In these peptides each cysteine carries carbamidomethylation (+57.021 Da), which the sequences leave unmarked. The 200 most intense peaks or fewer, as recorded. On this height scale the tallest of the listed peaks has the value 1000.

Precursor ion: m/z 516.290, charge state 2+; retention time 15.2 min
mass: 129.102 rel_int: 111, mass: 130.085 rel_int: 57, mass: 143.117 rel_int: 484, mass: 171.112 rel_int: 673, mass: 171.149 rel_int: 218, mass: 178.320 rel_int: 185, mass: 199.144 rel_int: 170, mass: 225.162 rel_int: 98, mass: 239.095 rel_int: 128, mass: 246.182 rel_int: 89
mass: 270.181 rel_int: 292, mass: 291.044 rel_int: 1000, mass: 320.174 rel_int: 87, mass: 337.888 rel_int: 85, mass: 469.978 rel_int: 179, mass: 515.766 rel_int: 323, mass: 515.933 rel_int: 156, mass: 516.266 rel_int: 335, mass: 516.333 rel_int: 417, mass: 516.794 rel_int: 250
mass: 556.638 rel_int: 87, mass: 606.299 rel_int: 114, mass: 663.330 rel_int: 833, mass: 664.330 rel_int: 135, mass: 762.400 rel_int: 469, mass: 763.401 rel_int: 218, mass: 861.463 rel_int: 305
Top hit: AVVVGGSTDVK
Confidence: 0.99
Modifications: none | Matched intensity: 56% | Bond coverage: 5 of 10 | Stretches of unproven order: A1-V2, G6-D9, V10-K11
Ion assignments:
m/z 129.102: y1-H2O
m/z 130.085: y1-NH3
m/z 143.117: a2
m/z 171.112: b2
m/z 171.149: int. VV-CO
m/z 199.144: int. VV
m/z 246.182: y2
m/z 270.181: b3
m/z 606.299: y6
m/z 663.330: y7
m/z 664.330: y7 iso1
m/z 762.400: y8
m/z 763.401: y8 iso1
m/z 861.463: y9

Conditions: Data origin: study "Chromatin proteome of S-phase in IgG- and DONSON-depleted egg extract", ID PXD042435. Sample source (organism): Xenopus laevis. Experimental condition: material: egg extract replicating chromatin; fraction: band 08. Proteolysis was carried out with trypsin. The instrument used was Orbitrap Fusion Lumos.